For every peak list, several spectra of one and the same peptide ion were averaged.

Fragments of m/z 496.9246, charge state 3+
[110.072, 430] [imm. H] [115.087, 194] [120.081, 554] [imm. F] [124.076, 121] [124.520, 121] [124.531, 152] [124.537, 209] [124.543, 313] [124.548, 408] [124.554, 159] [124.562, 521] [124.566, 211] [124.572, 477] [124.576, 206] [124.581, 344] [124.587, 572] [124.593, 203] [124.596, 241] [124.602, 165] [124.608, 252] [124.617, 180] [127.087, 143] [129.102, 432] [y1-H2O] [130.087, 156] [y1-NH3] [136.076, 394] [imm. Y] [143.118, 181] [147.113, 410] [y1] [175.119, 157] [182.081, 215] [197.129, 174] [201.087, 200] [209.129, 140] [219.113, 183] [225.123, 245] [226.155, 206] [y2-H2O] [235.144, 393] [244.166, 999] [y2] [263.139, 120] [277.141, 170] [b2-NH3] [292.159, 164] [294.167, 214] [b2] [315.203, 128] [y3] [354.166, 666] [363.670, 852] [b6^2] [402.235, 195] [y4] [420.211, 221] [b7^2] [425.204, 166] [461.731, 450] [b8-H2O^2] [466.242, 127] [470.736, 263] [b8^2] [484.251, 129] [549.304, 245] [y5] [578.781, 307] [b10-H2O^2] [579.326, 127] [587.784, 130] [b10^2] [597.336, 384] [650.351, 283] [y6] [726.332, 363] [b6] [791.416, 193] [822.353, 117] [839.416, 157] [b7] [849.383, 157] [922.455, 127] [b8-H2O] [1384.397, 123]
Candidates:
1. HRPGYDLTFSAPK (confident)
Mods: none
Molecular formula: C68H101N19O19
Calculated mass: 1487.7521 Da
Matched intensity: 45%
Bonds covered: 8 of 12
Protein: Multifunctional conjugation protein TraI (traI, P14565)
Position in protein: 76-88

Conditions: Organism: Escherichia coli. Ion dissociation was performed by HCD.